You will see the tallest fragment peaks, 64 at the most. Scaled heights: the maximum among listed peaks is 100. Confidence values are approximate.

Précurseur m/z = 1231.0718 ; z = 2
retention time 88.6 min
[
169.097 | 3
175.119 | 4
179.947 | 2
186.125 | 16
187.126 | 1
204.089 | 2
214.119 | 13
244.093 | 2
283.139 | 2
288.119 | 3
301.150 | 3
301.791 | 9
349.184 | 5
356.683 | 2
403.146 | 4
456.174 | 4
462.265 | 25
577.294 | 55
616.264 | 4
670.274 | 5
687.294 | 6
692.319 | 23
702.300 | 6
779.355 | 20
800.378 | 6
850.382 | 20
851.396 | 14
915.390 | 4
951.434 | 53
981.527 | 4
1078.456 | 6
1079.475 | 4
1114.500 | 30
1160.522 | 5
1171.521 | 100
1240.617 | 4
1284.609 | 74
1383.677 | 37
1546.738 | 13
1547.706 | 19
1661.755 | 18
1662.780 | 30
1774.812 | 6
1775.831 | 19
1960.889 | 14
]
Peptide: NVSEADALDYVLGYTASN(deam)DISSR
How sure: 99%
Molecular formula: C104H161N27O42 | Monoisotopic mass: 2460.1292 Da | Precursor mass error: -0.1 ppm | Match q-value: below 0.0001 | Protein: Fumarylacetoacetase-like C-terminal domain-containing protein (SMACR_01852, A0A8S9A0D3) | Species: Sordaria macrospora | Measured neutral mass: 2460.129 Da
Ions assigned:
y1+: 175.119
a2+: 186.125
a2+ isotope: 187.126
b2+: 214.119
b3-H2O+: 283.139
internal SEA: 288.119
b3+: 301.150
y3+: 349.184
internal SEAD: 403.146
y4+: 462.265
y5+: 577.294
b6+: 616.264
b7-NH3+: 670.274
b7+: 687.294
y6+: 692.319
y7+: 779.355
b8+: 800.378
y8+: 850.382
b9+: 915.390
y9+: 951.434
b10+: 1078.456
y10+: 1114.500
b11-NH3+: 1160.522
y11+: 1171.521
y12+: 1284.609
y13+: 1383.677
y14+: 1546.738
y15+: 1661.755
y18+: 1960.889

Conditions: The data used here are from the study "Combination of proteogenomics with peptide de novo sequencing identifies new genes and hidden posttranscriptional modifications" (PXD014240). organism=Sordaria macrospora. The sample: strain: R19027 (wild type); genotype: wild type; genome: PRJNA391581; material: mycelium; time: 7 days; medium: BMM liquid medium; method: trypsin digestion, pH 8. The proteins were cleaved with trypsin.